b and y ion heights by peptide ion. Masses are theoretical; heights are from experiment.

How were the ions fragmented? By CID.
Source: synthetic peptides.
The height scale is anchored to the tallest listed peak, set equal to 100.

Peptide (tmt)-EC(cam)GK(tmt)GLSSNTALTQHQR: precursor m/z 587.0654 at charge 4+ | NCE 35
#1 175.12 (2.0%) [y1]
#2 220.62 (3.0%) [y3++]
#3 284.65 (2.0%) [y4++]
#4 285.16 (2.0%) [y7+++]
#5 303.18 (9.0%) [y2]
#6 335.17 (8.0%) [y5++]
#7 359.21 (3.0%) [b1]
#8 385.87 (2.0%) [y10+++]
#9 391.72 (7.0%) [y6++]
#10 427.24 (4.0%) [y7++]
#11 440.24 (18.0%) [y3]
#12 452.57 (3.0%) [y12+++]
#13 467.27 (9.0%) [b4++]
#14 471.58 (3.0%) [y13+++]
#15 477.76 (6.0%) [y8++]
#16 495.78 (12.0%) [b5++]
#17 519.24 (6.0%) [b2]
#18 534.78 (7.0%) [y9++]
#19 552.32 (36.0%) [b6++]
#20 568.30 (30.0%) [y4]
#21 576.26 (10.0%) [b3]
#22 578.30 (48.0%) [y10++]
#23 595.83 (18.0%) [b7++]
#24 609.67 (2.0%) [y15+++]
#25 639.35 (17.0%) [b8++]
#26 663.02 (3.0%) [y16+++]
#27 669.34 (47.0%) [y5]
#28 678.35 (3.0%) [y12++]
#29 681.69 (10.0%) [b15+++]
#30 696.37 (18.0%) [b9++]
#31 706.87 (3.0%) [y13++]
#32 724.38 (8.0%) [b16+++]
#33 746.90 (30.0%) [b10++]
#34 782.43 (100.0%) [y6]
#35 838.96 (18.0%) [b12++]
#36 853.46 (10.0%) [y7]
#37 889.48 (4.0%) [b13++]
#38 953.51 (5.0%) [b14++]
#39 954.51 (3.0%) [y8]
#40 994.02 (1.0%) [y16++]

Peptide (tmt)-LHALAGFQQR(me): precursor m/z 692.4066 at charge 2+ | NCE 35
#1 317.19 (6.0%) [y2]
#2 343.25 (51.0%) [b1]
#3 360.69 (2.0%) [y6++]
#4 368.24 (3.0%) [b5++]
#5 396.75 (11.0%) [b6++]
#6 417.24 (3.0%) [y7++]
#7 445.25 (5.0%) [y3]
#8 452.75 (16.0%) [y8++]
#9 470.28 (2.0%) [b7++]
#10 480.31 (40.0%) [b2]
#11 521.28 (20.0%) [y9++]
#12 534.31 (22.0%) [b8++]
#13 551.35 (48.0%) [b3]
#14 592.32 (11.0%) [y4]
#15 598.34 (34.0%) [b9++]
#16 649.34 (53.0%) [y5]
#17 664.43 (94.0%) [b4]
#18 720.38 (47.0%) [y6]
#19 735.47 (34.0%) [b5]
#20 792.49 (30.0%) [b6]
#21 833.46 (67.0%) [y7]
#22 904.50 (64.0%) [y8]
#23 939.56 (18.0%) [b7]
#24 1041.56 (100.0%) [y9]
#25 1067.62 (32.0%) [b8]
#26 1195.68 (39.0%) [b9]

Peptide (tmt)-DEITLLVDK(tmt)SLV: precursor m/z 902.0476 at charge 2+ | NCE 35
#1 345.20 (15.9%) [b1]
#2 445.28 (3.4%) [y6++]
#3 474.24 (28.4%) [b2]
#4 501.82 (2.3%) [y7++]
#5 558.37 (4.5%) [y8++]
#6 587.32 (21.6%) [b3]
#7 665.43 (3.4%) [y10++]
#8 675.46 (65.9%) [y4]
#9 688.37 (25.0%) [b4]
#10 729.95 (11.4%) [y11++]
#11 743.45 (50.0%) [b9++]
#12 786.97 (100.0%) [b10++]
#13 790.49 (30.7%) [y5]
#14 801.46 (39.8%) [b5]
#15 843.51 (75.0%) [b11++]
#16 889.56 (17.0%) [y6]
#17 914.54 (21.6%) [b6]
#18 1002.64 (26.1%) [y7]
#19 1013.61 (18.2%) [b7]
#20 1115.72 (12.5%) [y8]
#21 1128.64 (43.2%) [b8]
#22 1216.77 (26.1%) [y9]
#23 1329.86 (12.5%) [y10]
#24 1458.90 (6.8%) [y11]

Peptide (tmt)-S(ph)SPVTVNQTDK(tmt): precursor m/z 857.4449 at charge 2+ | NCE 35
#1 376.28 (100.0%) [y1]
#2 397.17 (22.0%) [b1]
#3 484.20 (7.0%) [b2]
#4 491.30 (11.0%) [y2]
#5 581.25 (6.0%) [b3]
#6 592.35 (16.0%) [y3]
#7 615.85 (7.0%) [y9++]
#8 659.36 (3.0%) [y10++]
#9 680.32 (23.0%) [b4]
#10 720.41 (16.0%) [y4]
#11 781.37 (6.0%) [b5]
#12 834.45 (66.0%) [y5]
#13 880.44 (6.0%) [b6]
#14 933.52 (21.0%) [y6]
#15 994.48 (9.0%) [b7]
#16 1034.57 (31.0%) [y7]
#17 1122.54 (6.0%) [b8]
#18 1133.64 (7.0%) [y8]
#19 1223.59 (7.0%) [b9]
#20 1230.69 (56.0%) [y9]
#21 1317.72 (44.0%) [y10]
#22 1338.61 (38.0%) [b10]

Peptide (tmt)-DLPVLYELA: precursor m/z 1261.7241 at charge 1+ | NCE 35
#1 458.28 (15.0%) [b2]
#2 555.33 (6.0%) [b3]
#3 654.40 (32.0%) [b4]
#4 767.49 (48.0%) [b5]
#5 804.45 (5.0%) [y7]
#6 917.53 (4.0%) [y8]
#7 930.55 (45.0%) [b6]
#8 1059.59 (100.0%) [b7]
#9 1172.68 (89.0%) [b8]

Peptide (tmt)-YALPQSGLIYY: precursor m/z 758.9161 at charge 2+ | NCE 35
#1 345.14 (53.1%) [y2]
#2 393.23 (3.1%) [b1]
#3 458.23 (18.7%) [y3]
#4 464.27 (9.4%) [b2]
#5 571.31 (15.6%) [y4]
#6 577.35 (68.7%) [b3]
#7 628.33 (9.4%) [y5]
#8 715.37 (12.5%) [y6]
#9 802.47 (12.5%) [b5]
#10 889.50 (6.2%) [b6]
#11 940.48 (34.4%) [y8]
#12 946.52 (12.5%) [b7]
#13 1053.56 (3.1%) [y9]
#14 1059.60 (56.3%) [b8]
#15 1172.69 (100.0%) [b9]

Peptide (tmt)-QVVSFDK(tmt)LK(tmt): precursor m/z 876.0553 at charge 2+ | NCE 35
#1 358.23 (30.0%) [b1]
#2 376.28 (18.0%) [y1]
#3 457.30 (34.0%) [b2]
#4 489.36 (8.0%) [y2]
#5 554.86 (4.0%) [y5++]
#6 556.37 (31.0%) [b3]
#7 598.38 (7.0%) [y6++]
#8 631.88 (7.0%) [b7++]
#9 643.40 (14.0%) [b4]
#10 647.91 (6.0%) [y7++]
#11 688.42 (17.0%) [b8++]
#12 697.44 (15.0%) [y8++]
#13 790.47 (8.0%) [b5]
#14 846.62 (100.0%) [y3]
#15 905.49 (84.0%) [b6]
#16 961.64 (14.0%) [y4]
#17 1108.71 (14.0%) [y5]
#18 1195.75 (49.0%) [y6]
#19 1262.75 (9.0%) [b7]
#20 1294.81 (34.0%) [y7]
#21 1375.83 (18.0%) [b8]
#22 1393.88 (25.0%) [y8]

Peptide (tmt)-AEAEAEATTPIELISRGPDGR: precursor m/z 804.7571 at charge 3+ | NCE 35
#1 232.14 (4.0%) [y2]
#2 301.21 (2.0%) [b1]
#3 430.25 (4.0%) [b2]
#4 444.22 (2.0%) [y4]
#5 485.78 (3.0%) [y9++]
#6 501.24 (5.0%) [y5]
#7 630.33 (9.0%) [b4]
#8 655.36 (3.0%) [y12++]
#9 657.34 (1.0%) [y6]
#10 701.37 (7.0%) [b5]
#11 705.89 (2.0%) [y13++]
#12 744.37 (2.0%) [y7]
#13 756.41 (3.0%) [y14++]
#14 791.93 (4.0%) [y15++]
#15 830.41 (9.0%) [b6]
#16 856.45 (2.0%) [y16++]
#17 857.46 (1.0%) [y8]
#18 891.97 (8.0%) [y17++]
#19 901.45 (5.0%) [b7]
#20 956.51 (8.0%) [b16++]
#21 970.54 (2.0%) [y9]
#22 985.03 (4.0%) [b17++]
#23 992.01 (8.0%) [y19++]
#24 1002.49 (3.0%) [b8]
#25 1033.55 (1.0%) [b18++]
#26 1056.53 (4.0%) [y20++]
#27 1091.07 (100.0%) [b19++]
#28 1103.54 (3.0%) [b9]
#29 1119.58 (4.0%) [b20++]

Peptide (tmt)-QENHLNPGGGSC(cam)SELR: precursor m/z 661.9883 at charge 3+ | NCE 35
#1 288.20 (8.0%) [y2]
#2 358.23 (3.0%) [b1]
#3 369.69 (49.0%) [b4++]
#4 376.17 (6.0%) [y6++]
#5 417.25 (5.0%) [y3]
#6 426.23 (32.0%) [b5++]
#7 433.20 (1.0%) [y8++]
#8 461.71 (2.0%) [y9++]
#9 483.25 (100.0%) [b6++]
#10 487.27 (9.0%) [b2]
#11 504.28 (4.0%) [y4]
#12 510.23 (54.0%) [y10++]
#13 531.78 (6.0%) [b7++]
#14 560.29 (7.0%) [b8++]
#15 567.25 (12.0%) [y11++]
#16 588.80 (7.0%) [b9++]
#17 601.31 (17.0%) [b3]
#18 617.31 (9.0%) [b10++]
#19 623.80 (9.0%) [y12++]
#20 692.33 (1.0%) [y13++]
#21 738.37 (22.0%) [b4]
#22 740.84 (3.0%) [b12++]
#23 749.35 (9.0%) [y14++]
#24 751.34 (1.0%) [y6]
#25 808.36 (6.0%) [y7]
#26 813.87 (2.0%) [y15++]
#27 848.88 (10.0%) [b14++]
#28 851.46 (11.0%) [b5]
#29 865.38 (10.0%) [y8]
#30 905.42 (6.0%) [b15++]
#31 922.40 (10.0%) [y9]
#32 965.50 (16.0%) [b6]
#33 1019.46 (66.0%) [y10]
#34 1133.50 (19.0%) [y11]

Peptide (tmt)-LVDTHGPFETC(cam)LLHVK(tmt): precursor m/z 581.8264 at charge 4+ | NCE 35
#1 306.71 (12.0%) [y3++]
#2 343.25 (2.0%) [b1]
#3 363.25 (2.0%) [y4++]
#4 376.28 (27.0%) [y1]
#5 398.23 (10.0%) [b5++]
#6 419.79 (1.0%) [y5++]
#7 426.74 (16.0%) [b6++]
#8 442.32 (2.0%) [b2]
#9 459.26 (2.0%) [y9+++]
#10 475.34 (24.0%) [y2]
#11 491.61 (5.0%) [y10+++]
#12 499.80 (2.0%) [y6++]
#13 510.62 (6.0%) [y11+++]
#14 548.80 (5.0%) [b8++]
#15 550.33 (11.0%) [y7++]
#16 556.30 (12.0%) [y12+++]
#17 557.35 (74.0%) [b3]
#18 589.99 (80.0%) [y13+++]
#19 612.40 (21.0%) [y3]
#20 613.32 (12.0%) [b9++]
#21 614.85 (9.0%) [y8++]
#22 617.32 (22.0%) [b14+++]
#23 650.34 (8.0%) [b15+++]
#24 658.40 (21.0%) [b4]
#25 663.85 (2.0%) [b10++]
#26 688.38 (9.0%) [y9++]
#27 725.49 (5.0%) [y4]
#28 736.91 (48.0%) [y10++]
#29 743.86 (10.0%) [b11++]
#30 765.42 (100.0%) [y11++]
#31 795.46 (8.0%) [b5]
#32 800.41 (20.0%) [b12++]
#33 838.57 (2.0%) [y5]
#34 852.48 (3.0%) [b6]
#35 856.95 (20.0%) [b13++]
#36 925.48 (2.0%) [b14++]
#37 998.60 (2.0%) [y6]

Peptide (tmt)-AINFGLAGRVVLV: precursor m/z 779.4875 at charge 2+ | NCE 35
#1 301.21 (13.0%) [b1]
#2 330.24 (1.0%) [y3]
#3 414.29 (12.0%) [b2]
#4 442.29 (2.0%) [y9++]
#5 528.33 (12.0%) [b3]
#6 565.34 (18.0%) [b9++]
#7 572.85 (1.0%) [y11++]
#8 585.41 (4.0%) [y5]
#9 614.87 (23.0%) [b10++]
#10 629.39 (2.0%) [y12++]
#11 642.43 (8.0%) [y6]
#12 664.41 (50.0%) [b11++]
#13 675.40 (9.0%) [b4]
#14 713.47 (10.0%) [y7]
#15 720.95 (100.0%) [b12++]
#16 732.42 (10.0%) [b5]
#17 826.55 (4.0%) [y8]
#18 845.51 (12.0%) [b6]
#19 883.57 (16.0%) [y9]
#20 916.55 (8.0%) [b7]
#21 973.57 (3.0%) [b8]
#22 1030.64 (10.0%) [y10]
#23 1129.67 (2.0%) [b9]
#24 1144.68 (20.0%) [y11]
#25 1228.74 (2.0%) [b10]
#26 1257.77 (12.0%) [y12]
#27 1327.80 (3.0%) [b11]